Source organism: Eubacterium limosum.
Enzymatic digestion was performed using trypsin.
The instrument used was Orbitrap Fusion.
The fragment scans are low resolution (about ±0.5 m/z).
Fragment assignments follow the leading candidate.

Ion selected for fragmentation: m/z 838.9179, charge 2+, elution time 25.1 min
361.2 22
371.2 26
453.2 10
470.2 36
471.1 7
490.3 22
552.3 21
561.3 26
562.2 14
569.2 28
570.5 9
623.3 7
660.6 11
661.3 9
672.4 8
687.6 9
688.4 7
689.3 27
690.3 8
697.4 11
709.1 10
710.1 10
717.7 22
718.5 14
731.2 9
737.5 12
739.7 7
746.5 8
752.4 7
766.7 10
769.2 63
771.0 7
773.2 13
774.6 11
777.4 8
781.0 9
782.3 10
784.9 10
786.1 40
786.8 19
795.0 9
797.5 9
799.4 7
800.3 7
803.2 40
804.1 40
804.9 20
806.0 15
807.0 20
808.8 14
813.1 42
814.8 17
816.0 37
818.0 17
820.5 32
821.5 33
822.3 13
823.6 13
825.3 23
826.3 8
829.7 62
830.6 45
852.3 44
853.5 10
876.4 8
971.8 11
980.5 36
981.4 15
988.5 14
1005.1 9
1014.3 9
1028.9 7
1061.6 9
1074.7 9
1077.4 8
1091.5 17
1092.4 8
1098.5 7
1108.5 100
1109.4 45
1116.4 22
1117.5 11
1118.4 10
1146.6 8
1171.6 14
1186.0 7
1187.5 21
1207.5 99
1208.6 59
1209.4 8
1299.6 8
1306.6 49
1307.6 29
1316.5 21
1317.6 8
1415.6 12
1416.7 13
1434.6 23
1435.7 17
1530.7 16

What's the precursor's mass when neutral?
1675.821 Da, which is the difference m/z − 1.00728 multiplied by 2.

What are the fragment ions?
| m/z | ion |
|---|---|
| 361.2 | y3+ |
| 371.2 | b3+ |
| 453.2 | b4-NH3+ |
| 470.2 | b4+ |
| 471.1 | b4+ 13C |
| 490.3 | y4+ |
| 552.3 | b5-NH3+ |
| 561.3 | y5+ |
| 569.2 | b5+ |
| 689.3 | y6+ |
| 690.3 | y6+ 13C |
| 697.4 | b6+ |
| 825.3 | b7+ |
| 826.3 | b7+ 13C |
| 829.7 | precursor-H2O++ |
| 852.3 | y7+ |
| 853.5 | y7+ 13C |
| 980.5 | y8+ |
| 981.4 | y8+ 13C |
| 988.5 | b8+ |
| 1091.5 | y9-NH3+ |
| 1092.4 | y9-NH3+ 13C |
| 1098.5 | b9-H2O+ |
| 1108.5 | y9+ |
| 1109.4 | y9+ 13C |
| 1116.4 | b9+ |
| 1117.5 | b9+ 13C |
| 1187.5 | b10+ |
| 1207.5 | y10+ |
| 1208.6 | y10+ 13C |
| 1299.6 | b11-NH3+ |
| 1306.6 | y11+ |
| 1307.6 | y11+ 13C |
| 1316.5 | b11+ |
| 1317.6 | b11+ 13C |
| 1415.6 | b12+ |
| 1416.7 | y12-H2O+ |
| 1434.6 | y12+ |
| 1435.7 | y12+ 13C |
| 1530.7 | b13+ |

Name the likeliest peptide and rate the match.
NQQVVQQYQAEVDK
Confidence: 0.99
Next best: none

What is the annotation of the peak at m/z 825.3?
m/z 825.3 = b7+; the first 7 residues (NQQVVQQ), charge 1+.

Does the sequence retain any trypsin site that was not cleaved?
No missed cleavages.

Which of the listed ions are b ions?
b3, b4, b5, b6, b7, b8, b9, b10, b11, b12 and b13.